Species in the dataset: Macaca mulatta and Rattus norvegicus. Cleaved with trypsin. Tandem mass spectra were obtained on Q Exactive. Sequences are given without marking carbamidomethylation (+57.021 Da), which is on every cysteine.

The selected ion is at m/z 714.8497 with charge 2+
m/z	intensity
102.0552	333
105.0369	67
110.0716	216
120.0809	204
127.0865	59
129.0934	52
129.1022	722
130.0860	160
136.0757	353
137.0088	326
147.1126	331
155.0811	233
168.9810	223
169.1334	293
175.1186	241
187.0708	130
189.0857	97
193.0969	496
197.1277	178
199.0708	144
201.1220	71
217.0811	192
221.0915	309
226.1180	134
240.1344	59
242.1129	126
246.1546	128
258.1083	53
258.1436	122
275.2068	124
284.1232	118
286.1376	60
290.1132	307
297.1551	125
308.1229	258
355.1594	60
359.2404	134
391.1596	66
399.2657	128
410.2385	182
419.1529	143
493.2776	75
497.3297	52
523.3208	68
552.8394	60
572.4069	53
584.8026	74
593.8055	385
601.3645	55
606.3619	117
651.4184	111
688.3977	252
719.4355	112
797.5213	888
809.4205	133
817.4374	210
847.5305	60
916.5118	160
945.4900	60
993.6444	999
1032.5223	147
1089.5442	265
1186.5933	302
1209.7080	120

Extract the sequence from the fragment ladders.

The neutral mass is 1427.685 Da for the 2+ precursor at m/z 714.8497.

y ladder from the C-terminus, baseline water + proton = 19.018:
y1 175.1186: +156.1008 = R
y2 246.1546: +71.0360 = A
y3 359.2404: +113.0858 = L/I
y5 601.3645: +242.1241 = a gap that fits E + L/I, or K + N (order open)
y6 688.3977: +87.0332 = S
y7 817.4374: +129.0397 = E
y8 945.4900: +128.0526 = Q
y9 1032.5223: +87.0323 = S
y10 1089.5442: +57.0219 = G
y11 1186.5933: +97.0491 = P
From the last y ion to the intact peptide (MH+): 242.10 = a gap that fits N + Q (order open)

These steps get as far as (242.10 Da)PGSQES(242.1241 Da)LAR, leaving the gaps open. Any L could be I.

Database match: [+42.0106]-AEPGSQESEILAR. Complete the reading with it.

- [+42.0106]-AE: calculated 242.090, observed 242.10
- EI: calculated 242.127, observed 242.1241
The whole peptide comes to 1427.689 Da, against 1427.685 measured.

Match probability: 99%
Peak assignments: 593.81 = y11^2+, 102.06 = Imm-E, 1186.59 = y11, 1089.54 = y10, 688.40 = y6, 175.12 = y1, 817.44 = y7, 1032.52 = y9, 359.24 = y3, 246.15 = y2, 584.80 = y11-18^2+, 945.49 = y8, 601.36 = y5